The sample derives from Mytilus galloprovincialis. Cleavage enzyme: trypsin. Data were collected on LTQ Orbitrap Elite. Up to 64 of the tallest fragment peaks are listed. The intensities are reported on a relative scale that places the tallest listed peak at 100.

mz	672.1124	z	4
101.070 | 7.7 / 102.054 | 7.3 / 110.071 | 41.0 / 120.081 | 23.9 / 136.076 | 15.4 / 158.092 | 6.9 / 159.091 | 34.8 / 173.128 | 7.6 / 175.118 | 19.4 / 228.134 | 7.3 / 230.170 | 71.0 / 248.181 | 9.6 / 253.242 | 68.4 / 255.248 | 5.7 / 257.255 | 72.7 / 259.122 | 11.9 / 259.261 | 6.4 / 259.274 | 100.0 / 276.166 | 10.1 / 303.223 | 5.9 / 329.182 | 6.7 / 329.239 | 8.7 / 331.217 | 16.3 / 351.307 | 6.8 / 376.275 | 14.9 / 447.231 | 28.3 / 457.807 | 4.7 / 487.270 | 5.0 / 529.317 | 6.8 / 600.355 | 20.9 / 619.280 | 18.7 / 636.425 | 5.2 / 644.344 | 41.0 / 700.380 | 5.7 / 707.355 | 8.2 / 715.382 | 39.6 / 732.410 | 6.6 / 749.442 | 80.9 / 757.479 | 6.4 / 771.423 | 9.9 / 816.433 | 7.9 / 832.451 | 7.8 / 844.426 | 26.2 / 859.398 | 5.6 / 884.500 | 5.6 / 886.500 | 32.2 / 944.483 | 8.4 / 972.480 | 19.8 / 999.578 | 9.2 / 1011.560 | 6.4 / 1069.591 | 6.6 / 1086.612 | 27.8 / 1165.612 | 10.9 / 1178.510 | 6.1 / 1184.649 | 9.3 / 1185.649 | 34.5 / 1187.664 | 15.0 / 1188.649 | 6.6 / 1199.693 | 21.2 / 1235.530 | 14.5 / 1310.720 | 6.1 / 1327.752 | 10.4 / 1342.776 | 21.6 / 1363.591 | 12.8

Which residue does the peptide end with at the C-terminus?
Arginine, written R.

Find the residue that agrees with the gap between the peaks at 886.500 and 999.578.
The gap is 113.078, which matches leucine or isoleucine (L/I), residue mass 113.084.

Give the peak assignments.
101.070 (Imm-Q), 102.054 (Imm-E), 110.071 (Imm-H), 158.092 (y1-17), 159.091 (Imm-W), 175.118 (y1), 230.170 (whole tag), 303.223 (a1), 329.182 (int TVQ), 331.217 (b1), 529.317 (b3), 600.355 (y10^2), 644.344 (b4), 715.382 (b5), 732.410 (y6-17), 749.442 (y6), 816.433 (a6), 844.426 (b6), 886.500 (y7), 944.483 (a7), 972.480 (b7), 999.578 (y8), 1069.591 (y9-17), 1086.612 (y9), 1199.693 (y10), 1310.720 (y11-17), 1327.752 (y11)

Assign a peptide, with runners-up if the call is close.
(+229.16)-TPTN(+0.98)AEQWTVQLSIHPQVHLR
Reliability: 99%
Could also be: none

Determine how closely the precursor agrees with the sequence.
The calculated m/z comes out at 672.1132, for an error of -1.2 ppm.